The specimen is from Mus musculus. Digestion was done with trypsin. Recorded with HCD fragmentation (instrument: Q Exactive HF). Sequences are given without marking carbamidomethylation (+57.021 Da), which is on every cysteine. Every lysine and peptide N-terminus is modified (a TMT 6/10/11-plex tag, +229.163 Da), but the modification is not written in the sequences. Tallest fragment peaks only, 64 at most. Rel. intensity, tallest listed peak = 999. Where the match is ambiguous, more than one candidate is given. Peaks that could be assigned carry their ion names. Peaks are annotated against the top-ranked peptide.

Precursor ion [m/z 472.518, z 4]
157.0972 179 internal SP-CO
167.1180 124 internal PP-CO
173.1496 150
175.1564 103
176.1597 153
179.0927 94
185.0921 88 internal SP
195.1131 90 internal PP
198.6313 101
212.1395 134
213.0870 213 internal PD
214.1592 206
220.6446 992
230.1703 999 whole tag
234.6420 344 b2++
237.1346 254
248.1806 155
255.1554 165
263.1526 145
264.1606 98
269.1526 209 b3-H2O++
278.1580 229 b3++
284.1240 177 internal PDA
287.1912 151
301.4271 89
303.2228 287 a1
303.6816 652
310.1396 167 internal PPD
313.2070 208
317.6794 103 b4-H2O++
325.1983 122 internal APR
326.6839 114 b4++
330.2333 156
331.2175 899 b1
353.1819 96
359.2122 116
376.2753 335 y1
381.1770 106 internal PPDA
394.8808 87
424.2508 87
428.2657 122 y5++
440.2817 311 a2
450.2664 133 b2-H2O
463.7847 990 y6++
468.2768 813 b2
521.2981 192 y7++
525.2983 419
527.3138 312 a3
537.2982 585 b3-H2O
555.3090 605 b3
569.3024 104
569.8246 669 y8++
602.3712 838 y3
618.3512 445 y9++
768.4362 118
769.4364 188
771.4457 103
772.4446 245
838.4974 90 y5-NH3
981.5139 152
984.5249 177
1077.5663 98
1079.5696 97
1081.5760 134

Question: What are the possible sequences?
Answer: THSPPPDAPRPEK
How sure: confident, 99%
Lower-ranked matches: none